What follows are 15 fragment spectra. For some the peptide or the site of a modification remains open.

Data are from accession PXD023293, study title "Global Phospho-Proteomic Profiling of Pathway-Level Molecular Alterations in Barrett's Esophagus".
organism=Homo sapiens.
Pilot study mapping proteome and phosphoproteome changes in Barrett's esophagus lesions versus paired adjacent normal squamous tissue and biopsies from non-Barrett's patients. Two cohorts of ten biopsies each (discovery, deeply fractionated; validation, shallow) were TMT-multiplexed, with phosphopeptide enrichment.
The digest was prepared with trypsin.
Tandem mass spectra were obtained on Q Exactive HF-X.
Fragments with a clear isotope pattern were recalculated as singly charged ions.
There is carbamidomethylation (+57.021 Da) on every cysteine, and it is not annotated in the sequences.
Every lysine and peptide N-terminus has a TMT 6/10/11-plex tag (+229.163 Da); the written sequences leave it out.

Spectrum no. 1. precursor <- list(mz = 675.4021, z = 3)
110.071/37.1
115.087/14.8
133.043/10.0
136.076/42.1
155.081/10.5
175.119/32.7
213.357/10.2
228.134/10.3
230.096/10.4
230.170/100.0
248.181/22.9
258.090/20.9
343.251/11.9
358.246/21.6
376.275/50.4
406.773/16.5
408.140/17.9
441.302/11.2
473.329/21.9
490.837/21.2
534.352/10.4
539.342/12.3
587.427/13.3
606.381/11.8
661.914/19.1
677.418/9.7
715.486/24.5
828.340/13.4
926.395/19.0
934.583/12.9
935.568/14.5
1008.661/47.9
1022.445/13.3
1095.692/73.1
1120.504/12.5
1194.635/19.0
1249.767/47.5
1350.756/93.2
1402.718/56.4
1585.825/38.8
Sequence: unidentified
Precursor neutral mass: 2023.184 Da

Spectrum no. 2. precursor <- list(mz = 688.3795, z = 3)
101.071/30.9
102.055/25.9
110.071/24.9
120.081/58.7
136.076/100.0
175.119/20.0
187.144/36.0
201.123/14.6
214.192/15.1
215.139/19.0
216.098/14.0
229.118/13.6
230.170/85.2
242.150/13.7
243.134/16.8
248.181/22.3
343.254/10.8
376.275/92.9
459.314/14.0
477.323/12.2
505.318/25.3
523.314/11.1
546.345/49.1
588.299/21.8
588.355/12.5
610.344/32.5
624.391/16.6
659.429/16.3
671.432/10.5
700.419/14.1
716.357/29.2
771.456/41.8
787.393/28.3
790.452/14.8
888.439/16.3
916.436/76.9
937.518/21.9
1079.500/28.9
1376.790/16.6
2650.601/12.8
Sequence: FLSESVLAVAGDEEVIR
Assignment confidence: 35%
Not ruled out: VRLPEGDALRYM[Oxidation]IER 15%
More than one sequence is compatible with the scan.
Precursor neutral mass: 2062.117 Da
Ions assigned, taking the likeliest candidate: 230.170 is cleaved tag | 120.081 is immonium F | 787.393 is y15(2+) | 102.055 is immonium E | 175.119 is y1 | 888.439 is y8

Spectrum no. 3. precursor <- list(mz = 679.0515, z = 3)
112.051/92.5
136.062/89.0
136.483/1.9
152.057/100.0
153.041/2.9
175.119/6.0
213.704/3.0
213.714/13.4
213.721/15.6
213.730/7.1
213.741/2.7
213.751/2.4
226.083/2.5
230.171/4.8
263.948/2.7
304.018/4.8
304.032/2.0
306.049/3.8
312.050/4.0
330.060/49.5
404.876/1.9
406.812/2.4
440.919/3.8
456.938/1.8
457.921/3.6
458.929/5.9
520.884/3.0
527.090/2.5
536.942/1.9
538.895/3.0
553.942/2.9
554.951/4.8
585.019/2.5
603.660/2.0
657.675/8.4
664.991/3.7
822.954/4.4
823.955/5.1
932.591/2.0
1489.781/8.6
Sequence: none found
Precursor neutral mass: 2034.133 Da

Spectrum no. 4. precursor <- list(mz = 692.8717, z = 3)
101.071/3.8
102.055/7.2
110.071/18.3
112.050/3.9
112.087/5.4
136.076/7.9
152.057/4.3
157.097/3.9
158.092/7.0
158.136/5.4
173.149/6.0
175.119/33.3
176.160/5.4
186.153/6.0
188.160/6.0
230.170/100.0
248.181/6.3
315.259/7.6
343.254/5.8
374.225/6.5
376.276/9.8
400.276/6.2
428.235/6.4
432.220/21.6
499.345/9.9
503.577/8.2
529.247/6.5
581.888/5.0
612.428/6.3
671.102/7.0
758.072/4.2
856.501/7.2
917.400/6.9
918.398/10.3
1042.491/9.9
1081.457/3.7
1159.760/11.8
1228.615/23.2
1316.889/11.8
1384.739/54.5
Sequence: not identified
Precursor neutral mass: 2075.593 Da

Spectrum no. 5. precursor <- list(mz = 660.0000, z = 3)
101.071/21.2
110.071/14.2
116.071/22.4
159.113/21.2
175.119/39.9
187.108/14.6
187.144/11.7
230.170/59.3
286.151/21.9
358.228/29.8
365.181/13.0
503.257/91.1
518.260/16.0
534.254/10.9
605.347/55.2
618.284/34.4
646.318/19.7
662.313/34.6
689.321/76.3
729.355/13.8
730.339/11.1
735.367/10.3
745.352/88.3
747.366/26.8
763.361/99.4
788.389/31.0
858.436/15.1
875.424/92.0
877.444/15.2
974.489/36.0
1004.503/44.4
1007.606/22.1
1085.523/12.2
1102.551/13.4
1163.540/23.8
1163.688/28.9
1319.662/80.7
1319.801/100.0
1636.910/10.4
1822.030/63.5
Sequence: not identified
Precursor neutral mass: 1976.978 Da

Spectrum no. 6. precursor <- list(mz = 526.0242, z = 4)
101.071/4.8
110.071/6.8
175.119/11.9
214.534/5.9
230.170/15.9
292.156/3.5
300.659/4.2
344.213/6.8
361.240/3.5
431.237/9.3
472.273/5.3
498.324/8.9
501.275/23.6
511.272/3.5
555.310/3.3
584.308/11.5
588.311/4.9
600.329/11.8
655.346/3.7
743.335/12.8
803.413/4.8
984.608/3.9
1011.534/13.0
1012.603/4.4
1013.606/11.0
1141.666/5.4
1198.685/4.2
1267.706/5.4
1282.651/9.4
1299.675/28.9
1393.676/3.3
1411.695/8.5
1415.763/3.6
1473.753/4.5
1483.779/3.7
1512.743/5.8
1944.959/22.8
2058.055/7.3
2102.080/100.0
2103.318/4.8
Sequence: NQTTEMRPERQPQTR
Assignment confidence: 90%
Calculated mass: 2100.0697 Da; Mass error: -1.0 ppm; Protein match: Cornulin (CRNN, Q9UBG3); Precursor neutral mass: 2100.068 Da
Ions assigned: 501.275 is y4 | 230.170 is cleaved tag | 1011.534 is y8 | 175.119 is y1 | 344.213 is b1 | 472.273 is b2 | 803.413 is b5 | 101.071 is immonium Q | 555.310 is b3-18

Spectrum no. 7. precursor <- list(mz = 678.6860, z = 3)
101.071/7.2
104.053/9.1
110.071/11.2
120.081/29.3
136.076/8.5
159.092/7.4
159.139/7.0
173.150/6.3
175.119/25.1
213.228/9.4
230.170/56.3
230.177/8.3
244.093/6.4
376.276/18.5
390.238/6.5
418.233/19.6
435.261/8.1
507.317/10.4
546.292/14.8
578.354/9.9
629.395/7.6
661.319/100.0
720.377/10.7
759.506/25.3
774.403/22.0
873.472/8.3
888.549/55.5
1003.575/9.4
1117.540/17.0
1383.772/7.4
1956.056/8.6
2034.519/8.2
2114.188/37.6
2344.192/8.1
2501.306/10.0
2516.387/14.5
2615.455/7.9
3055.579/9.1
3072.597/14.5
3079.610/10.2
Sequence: DFLDM[Oxidation]NFQSLAMK
Assignment confidence: 90%
Calculated mass: 2033.0368 Da; Mass error: -0.3 ppm; Protein match: RelA-associated inhibitor (PPP1R13L, Q8WUF5); Precursor neutral mass: 2033.036 Da
Ions assigned: 230.170 is cleaved tag | 120.081 is immonium F | 376.276 is y1 | 720.377 is b4 | 507.317 is y2 | 578.354 is y3 | 104.053 is immonium M | 101.071 is immonium Q

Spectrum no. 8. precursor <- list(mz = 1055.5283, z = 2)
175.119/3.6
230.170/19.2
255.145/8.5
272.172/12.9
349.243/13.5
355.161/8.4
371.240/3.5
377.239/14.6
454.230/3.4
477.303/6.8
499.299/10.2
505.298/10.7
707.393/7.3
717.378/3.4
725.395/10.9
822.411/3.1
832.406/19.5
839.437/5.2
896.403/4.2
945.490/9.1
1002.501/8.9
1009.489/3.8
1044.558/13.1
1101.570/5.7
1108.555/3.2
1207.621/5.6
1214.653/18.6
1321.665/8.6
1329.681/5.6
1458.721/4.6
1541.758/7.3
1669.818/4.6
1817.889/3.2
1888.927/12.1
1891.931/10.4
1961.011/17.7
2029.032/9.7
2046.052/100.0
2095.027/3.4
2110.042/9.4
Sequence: FQM[Oxidation]EDLVYNPEQVPR
Assignment confidence: 99%
Calculated mass: 2109.0404 Da; Mass error: +0.8 ppm; Protein match: Alpha-2-macroglobulin-like protein 1 (A2ML1, A8K2U0); Precursor neutral mass: 2109.042 Da
Ions assigned: 832.406 is b5-64 | 230.170 is cleaved tag | 1214.653 is y10 | 377.239 is b1 | 349.243 is a1 | 1044.558 is b7-64 | 272.172 is y2 | 725.395 is y6 | 505.298 is b2 | 499.299 is y4 | 2110.042 is parent | 945.490 is b6-64 | 1002.501 is y8 | 1321.665 is b9-64 | 255.145 is y2-17 | 355.161 is int. PEQ | 1541.758 is y13-64 | 477.303 is a2 | 1101.570 is y9 | 1329.681 is y11 | 1207.621 is b8-64 | 839.437 is y7 | 1458.721 is y12 | 1669.818 is y14-64 | 896.403 is b5 | 1009.489 is b6 | 175.119 is y1 | 371.240 is y3 | 717.378 is b4-64 | 454.230 is int. PEQV | 1108.555 is b7 | 822.411 is y7-17

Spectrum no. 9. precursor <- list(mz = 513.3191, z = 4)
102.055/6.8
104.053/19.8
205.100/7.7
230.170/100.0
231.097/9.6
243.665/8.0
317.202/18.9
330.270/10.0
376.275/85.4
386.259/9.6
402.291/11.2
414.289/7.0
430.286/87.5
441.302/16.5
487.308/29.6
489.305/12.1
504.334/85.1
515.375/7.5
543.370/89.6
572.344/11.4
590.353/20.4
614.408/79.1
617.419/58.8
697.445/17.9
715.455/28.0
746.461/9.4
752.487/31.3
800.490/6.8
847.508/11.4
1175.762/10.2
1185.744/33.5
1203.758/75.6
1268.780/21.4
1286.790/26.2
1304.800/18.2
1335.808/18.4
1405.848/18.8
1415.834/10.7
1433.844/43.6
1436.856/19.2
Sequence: SLLATMKTELQK
Assignment confidence: 99%
Calculated mass: 2049.2476 Da; Mass error: -0.2 ppm; Protein match: Desmoplakin (DSP, P15924); Precursor neutral mass: 2049.247 Da
Ions assigned: 230.170 is cleaved tag | 543.370 is b3 | 430.286 is b2 | 376.275 is y1 | 504.334 is y2 | 614.408 is b4 | 1203.758 is b7 | 617.419 is y3 | 1433.844 is b9 | 1185.744 is b7-18 | 487.308 is y2-17 | 715.455 is b5 | 1286.790 is b8-18 | 590.353 is int. TMK | 104.053 is immonium M | 1436.856 is y8 | 317.202 is b1 | 1405.848 is a9 | 1335.808 is y7 | 1304.800 is b8 | 697.445 is b5-18 | 489.305 is int. MK | 847.508 is y5 | 572.344 is int. TMK-18 | 402.291 is a2 | 1415.834 is b9-18 | 1175.762 is a7 | 231.097 is int. TE | 746.461 is y4 | 515.375 is a3 | 102.055 is immonium E

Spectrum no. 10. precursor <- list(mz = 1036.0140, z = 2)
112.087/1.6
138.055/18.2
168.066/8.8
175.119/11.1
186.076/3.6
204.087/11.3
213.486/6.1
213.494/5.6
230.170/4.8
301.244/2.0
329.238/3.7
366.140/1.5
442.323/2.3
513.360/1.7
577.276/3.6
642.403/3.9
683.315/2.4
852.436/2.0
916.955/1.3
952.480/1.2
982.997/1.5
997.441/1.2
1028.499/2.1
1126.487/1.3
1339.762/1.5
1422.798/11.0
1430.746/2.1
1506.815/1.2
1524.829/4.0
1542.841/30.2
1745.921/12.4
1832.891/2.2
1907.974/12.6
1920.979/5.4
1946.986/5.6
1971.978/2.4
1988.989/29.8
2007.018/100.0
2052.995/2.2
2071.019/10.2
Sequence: VLAEM[Oxidation]REQYEAMAER
Assignment confidence: 90%
Calculated mass: 2070.0077 Da; Mass error: +2.8 ppm; Protein match: Keratin, type I cytoskeletal 13 (KRT13, P13646); Precursor neutral mass: 2070.013 Da
Ions assigned: 175.119 is y1 | 2071.019 is parent | 230.170 is cleaved tag | 642.403 is b4 | 329.238 is b1 | 577.276 is y5 | 442.323 is b2 | 1430.746 is b10-64 | 301.244 is a1 | 513.360 is b3 | 112.087 is immonium R-17 | 1126.487 is y9 | 997.441 is y8

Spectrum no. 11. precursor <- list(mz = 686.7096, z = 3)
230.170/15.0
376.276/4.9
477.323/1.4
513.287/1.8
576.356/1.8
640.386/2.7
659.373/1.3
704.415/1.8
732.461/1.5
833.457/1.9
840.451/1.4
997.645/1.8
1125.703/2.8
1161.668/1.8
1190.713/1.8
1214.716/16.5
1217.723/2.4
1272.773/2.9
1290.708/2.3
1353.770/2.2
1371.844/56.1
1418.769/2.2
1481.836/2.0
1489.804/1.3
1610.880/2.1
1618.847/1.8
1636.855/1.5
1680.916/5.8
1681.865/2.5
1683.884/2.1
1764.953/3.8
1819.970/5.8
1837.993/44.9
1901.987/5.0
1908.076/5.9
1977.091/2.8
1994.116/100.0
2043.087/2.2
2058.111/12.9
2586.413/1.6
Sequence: M[Oxidation]AEQYKEQAEK
Assignment confidence: 90%
Calculated mass: 2057.1072 Da; Mass error: -0.1 ppm; Protein match: Myosin-11 (MYH11, P35749); Precursor neutral mass: 2057.107 Da
Ions assigned: 230.170 is cleaved tag | 2058.111 is parent | 376.276 is y1 | 1290.708 is b7-64 | 1418.769 is b8-64 | 1353.770 is y7 | 1610.880 is y9 | 1481.836 is y8 | 833.457 is y5 | 576.356 is y3 | 513.287 is b3-64 | 1618.847 is b10-64 | 1190.713 is y6 | 1161.668 is b6-64 | 704.415 is y4 | 1489.804 is b9-64

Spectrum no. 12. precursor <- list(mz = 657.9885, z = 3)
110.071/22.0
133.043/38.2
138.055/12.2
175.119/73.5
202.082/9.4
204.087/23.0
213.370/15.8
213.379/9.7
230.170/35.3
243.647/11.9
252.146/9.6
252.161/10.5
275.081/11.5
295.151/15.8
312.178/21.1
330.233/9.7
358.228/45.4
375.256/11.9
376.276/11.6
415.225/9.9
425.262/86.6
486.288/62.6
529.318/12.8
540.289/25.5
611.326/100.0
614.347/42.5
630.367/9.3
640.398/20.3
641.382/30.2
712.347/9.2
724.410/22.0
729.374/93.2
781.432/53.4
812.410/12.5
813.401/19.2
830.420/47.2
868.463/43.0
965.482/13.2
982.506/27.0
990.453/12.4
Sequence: QQQDTCNSGIADIHR
Assignment confidence: 99%
Calculated mass: 1970.9431 Da; Mass error: +0.3 ppm; Protein match: Protein TASOR (TASOR, Q9UK61); Precursor neutral mass: 1970.944 Da
Ions assigned: 611.326 is y5 | 729.374 is b4 | 425.262 is y3 | 175.119 is y1 | 486.288 is b2 | 781.432 is y7 | 830.420 is b5 | 358.228 is b1 | 868.463 is y8 | 614.347 is b3 | 133.043 is immonium C(cam) | 230.170 is cleaved tag | 982.506 is y9 | 540.289 is y4 | 724.410 is y6 | 110.071 is immonium H | 312.178 is y2 | 813.401 is b5-17 | 295.151 is y2-17 | 965.482 is y9-17 | 812.410 is b5-18 | 990.453 is b6 | 275.081 is int. CN | 330.233 is a1 | 202.082 is int. NS | 712.347 is b4-17

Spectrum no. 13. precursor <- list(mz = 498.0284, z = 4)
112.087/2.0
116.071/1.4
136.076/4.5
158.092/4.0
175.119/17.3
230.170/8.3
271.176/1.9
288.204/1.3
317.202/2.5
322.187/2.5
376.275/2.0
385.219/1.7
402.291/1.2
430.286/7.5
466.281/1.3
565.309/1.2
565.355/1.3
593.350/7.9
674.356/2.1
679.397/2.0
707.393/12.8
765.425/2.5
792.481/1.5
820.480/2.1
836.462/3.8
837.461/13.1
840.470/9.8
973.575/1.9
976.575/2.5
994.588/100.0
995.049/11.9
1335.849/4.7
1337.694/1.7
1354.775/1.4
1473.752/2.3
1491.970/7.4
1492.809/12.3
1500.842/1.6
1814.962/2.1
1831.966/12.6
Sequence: EQEKLREEWQR
Assignment confidence: 90%
Calculated mass: 1988.0845 Da; Mass error: -0.0 ppm; Protein match: LIM domain only protein 7 (LMO7, Q8WWI1); Precursor neutral mass: 1988.084 Da
Ions assigned: 175.119 is y1 | 995.049 is parent(2+) | 230.170 is cleaved tag | 158.092 is y1-17 | 1814.962 is b10 | 112.087 is immonium R-17 | 973.575 is b4 | 1500.842 is b8 | 1354.775 is b7-17

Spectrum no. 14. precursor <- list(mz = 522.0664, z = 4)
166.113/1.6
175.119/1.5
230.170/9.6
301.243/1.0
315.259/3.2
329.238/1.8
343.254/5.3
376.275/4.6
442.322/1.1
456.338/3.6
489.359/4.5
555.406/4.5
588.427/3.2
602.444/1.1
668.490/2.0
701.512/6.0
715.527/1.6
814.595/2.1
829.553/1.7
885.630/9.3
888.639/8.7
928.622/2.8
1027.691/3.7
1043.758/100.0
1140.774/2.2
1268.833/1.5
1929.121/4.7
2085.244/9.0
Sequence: LKEVVLQVEEERR
Assignment confidence: 90%
Calculated mass: 2084.2359 Da; Mass error: +0.3 ppm; Protein match: Myosin-14 (MYH14, Q7Z406); Precursor neutral mass: 2084.236 Da
Ions assigned: 230.170 is cleaved tag | 2085.244 is parent | 343.254 is b1 | 1027.691 is b5 | 315.259 is a1 | 928.622 is b4 | 1140.774 is b6 | 829.553 is b3 | 166.113 is y2(2+) | 1268.833 is b7 | 175.119 is y1

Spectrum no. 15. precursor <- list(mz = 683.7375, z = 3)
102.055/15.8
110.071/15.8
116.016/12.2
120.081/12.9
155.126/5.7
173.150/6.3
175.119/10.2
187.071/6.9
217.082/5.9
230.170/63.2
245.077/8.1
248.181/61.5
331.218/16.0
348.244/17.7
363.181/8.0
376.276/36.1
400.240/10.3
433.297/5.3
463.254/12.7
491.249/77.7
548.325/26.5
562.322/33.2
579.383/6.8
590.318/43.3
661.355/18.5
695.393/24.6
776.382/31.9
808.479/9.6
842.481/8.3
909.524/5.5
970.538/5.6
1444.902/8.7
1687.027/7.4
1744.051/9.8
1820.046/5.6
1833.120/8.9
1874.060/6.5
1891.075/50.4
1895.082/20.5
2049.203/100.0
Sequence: KKLEEELEGMR
Assignment confidence: 90%
Calculated mass: 2048.1908 Da; Mass error: -0.1 ppm; Protein match: Desmoplakin (DSP, P15924); Precursor neutral mass: 2048.191 Da
Ions assigned: 2049.203 is parent | 230.170 is cleaved tag | 102.055 is immonium E | 175.119 is y1 | 1744.051 is b9 | 1444.902 is b6 | 363.181 is y3 | 1687.027 is b8